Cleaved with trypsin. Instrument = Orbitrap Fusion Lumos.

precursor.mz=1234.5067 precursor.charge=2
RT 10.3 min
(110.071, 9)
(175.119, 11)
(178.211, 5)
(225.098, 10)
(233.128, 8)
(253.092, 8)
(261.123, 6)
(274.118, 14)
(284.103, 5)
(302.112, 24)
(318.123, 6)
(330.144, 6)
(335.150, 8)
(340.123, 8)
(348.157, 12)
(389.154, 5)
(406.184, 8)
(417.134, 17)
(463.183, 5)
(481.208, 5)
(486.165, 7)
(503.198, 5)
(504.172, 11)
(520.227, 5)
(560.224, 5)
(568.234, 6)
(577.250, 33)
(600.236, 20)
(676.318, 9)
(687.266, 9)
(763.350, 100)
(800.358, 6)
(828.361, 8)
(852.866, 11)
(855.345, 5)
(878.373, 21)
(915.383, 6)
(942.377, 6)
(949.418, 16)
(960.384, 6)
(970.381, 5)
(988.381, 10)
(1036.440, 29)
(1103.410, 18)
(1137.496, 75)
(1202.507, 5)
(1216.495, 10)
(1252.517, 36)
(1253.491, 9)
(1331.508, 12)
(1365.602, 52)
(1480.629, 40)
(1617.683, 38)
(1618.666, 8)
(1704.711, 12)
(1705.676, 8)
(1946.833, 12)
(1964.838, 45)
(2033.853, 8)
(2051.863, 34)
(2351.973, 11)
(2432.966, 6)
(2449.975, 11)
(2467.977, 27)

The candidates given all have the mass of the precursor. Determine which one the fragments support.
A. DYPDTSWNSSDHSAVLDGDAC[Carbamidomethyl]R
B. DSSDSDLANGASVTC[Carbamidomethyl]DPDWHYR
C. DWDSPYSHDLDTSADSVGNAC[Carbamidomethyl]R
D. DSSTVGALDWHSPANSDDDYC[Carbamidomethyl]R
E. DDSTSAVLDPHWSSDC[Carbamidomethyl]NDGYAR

Option: C; peptide: DWDSPYSHDLDTSADSVGNAC[Carbamidomethyl]R. For the b and y ions, the match counts are 3 for A, 1 for B, 27 for C, 2 for D and 3 for E.

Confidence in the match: high
Fragment matches:
mz,ion
110.071,Imm-H
175.119,y1
225.098,int. SH
233.128,int. PY-CO
253.092,int. HD
261.123,int. PY
274.118,a2
284.103,b2-H2O
302.112,b2
318.123,y2-NH3
330.144,int. SPY-H2O
335.150,y2
340.123,int. SHD
348.157,int. SPY
389.154,y3-NH3
406.184,y3
417.134,b3
463.183,int. DSPY
486.165,b4-H2O
503.198,y4-NH3
504.172,b4
520.227,y4
560.224,y5-NH3
577.250,y5
600.236,int. PYSHD
676.318,y6
763.350,y7
852.866,y16²⁺
878.373,y8
949.418,y9
960.384,a8
970.381,b8-H2O
988.381,b8
1036.440,y10
1103.410,b9
1137.496,y11
1216.495,b10
1252.517,y12
1331.508,b11
1365.602,y13
1480.629,y14
1617.683,y15
1704.711,y16
1705.676,b15
1946.833,y18-H2O
1964.838,y18
2033.853,y19-H2O
2051.863,y19